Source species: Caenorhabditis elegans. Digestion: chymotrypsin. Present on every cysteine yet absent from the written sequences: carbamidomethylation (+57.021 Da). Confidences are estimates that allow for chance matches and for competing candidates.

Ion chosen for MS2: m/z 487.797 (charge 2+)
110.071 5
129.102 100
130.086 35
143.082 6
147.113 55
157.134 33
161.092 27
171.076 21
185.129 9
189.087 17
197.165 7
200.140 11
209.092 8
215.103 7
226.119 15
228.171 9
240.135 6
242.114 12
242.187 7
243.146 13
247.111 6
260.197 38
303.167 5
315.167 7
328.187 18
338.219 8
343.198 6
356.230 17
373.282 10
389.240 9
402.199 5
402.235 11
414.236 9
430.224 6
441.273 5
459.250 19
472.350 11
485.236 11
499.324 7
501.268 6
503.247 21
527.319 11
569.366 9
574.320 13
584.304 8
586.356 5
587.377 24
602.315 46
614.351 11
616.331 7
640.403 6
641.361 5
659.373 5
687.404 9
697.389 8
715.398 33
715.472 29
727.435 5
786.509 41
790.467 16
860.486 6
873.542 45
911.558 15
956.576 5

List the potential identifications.
TSAKDVILK
Reliability: 99%
Next best: none

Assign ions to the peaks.
mz,ion
129.10,y1-H2O
147.11,y1
602.32,b6
873.54,y8
786.51,y7
260.20,y2
130.09,y1-NH3
715.40,b7
715.47,y6
161.09,a2
587.38,y5
171.08,b2-H2O
503.25,b5
328.19,internal DVI
189.09,b2
574.32,a6
242.11,b3-H2O
200.14,internal AK
485.24,b5-H2O
472.35,y4
373.28,y3
569.37,y5-H2O
687.40,a7
414.24,internal AKDV
697.39,b7-H2O
584.30,b6-H2O
215.10,internal DV
242.19,y2-H2O
315.17,internal AKD
343.20,internal KDV
402.20,internal SAKD
441.27,internal DVIL

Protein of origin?
Probable aconitate hydratase, mitochondrial (aco-2, P34455), residues 239 to 247.